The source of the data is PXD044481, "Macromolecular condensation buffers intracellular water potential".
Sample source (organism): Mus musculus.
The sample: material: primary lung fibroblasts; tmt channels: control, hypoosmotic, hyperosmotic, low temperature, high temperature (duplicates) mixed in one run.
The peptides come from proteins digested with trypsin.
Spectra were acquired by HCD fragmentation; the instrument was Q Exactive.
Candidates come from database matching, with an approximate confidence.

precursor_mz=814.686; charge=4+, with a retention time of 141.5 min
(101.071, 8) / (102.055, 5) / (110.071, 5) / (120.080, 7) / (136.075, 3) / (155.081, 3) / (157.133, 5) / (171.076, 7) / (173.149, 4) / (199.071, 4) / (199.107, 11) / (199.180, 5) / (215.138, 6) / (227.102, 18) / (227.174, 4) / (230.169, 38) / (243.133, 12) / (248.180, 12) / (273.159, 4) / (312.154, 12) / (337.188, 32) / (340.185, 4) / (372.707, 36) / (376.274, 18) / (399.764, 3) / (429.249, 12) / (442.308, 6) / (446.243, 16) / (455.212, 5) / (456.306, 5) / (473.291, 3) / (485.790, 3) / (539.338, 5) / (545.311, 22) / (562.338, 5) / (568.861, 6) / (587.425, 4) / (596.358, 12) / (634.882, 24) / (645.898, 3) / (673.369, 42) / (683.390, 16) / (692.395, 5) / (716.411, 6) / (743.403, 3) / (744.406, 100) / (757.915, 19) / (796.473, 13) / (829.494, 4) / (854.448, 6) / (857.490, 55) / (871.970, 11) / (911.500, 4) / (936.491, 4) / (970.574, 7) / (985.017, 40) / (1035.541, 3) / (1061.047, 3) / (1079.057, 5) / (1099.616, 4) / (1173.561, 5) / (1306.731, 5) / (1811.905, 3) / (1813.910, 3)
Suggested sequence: (tmt)-SEVQAIIESTPELDMDK(tmt)DLSGYK(tmt)
Certainty: 99%
PTMs: a TMT 6/10/11-plex tag on the N-terminus, a TMT 6/10/11-plex tag on K17 and a TMT 6/10/11-plex tag on K23
Theoretical neutral mass: 3254.7201 Da
Cleavages seen: 20 of 22
From protein: C-Jun-amino-terminal kinase-interacting protein 4 (Spag9, Q58A65)
Protein positions: 339-361
Neutral mass: 3254.715 Da
Stretches of unproven order: S1-E2, L13-D14
Identified fragments: Imm-Q 101.071, Imm-E 102.055, Imm-Y 136.075, int. TP 199.107, int. II-CO 199.180, int. IE-CO 215.138, int. PE 227.102, int. II 227.174, intact tag 230.169, int. IE 243.133, int. PEL 340.185, y1 376.274, b2 446.243, int. PELD 455.212, int. DK(tmt) 473.291, y2 539.338, b3 545.311, y3 596.358, y7++ 634.882, b4 673.369, y4 683.390, y8++ 692.395, a5 716.411, b5 744.406, y9++ 757.915, y5 796.473, a6 829.494, b6 857.490, y11++ 871.970, y6 911.500, y12++ 936.491, b7 970.574, y13++ 985.017, y14++ 1035.541, y15++ 1079.057, b8 1099.616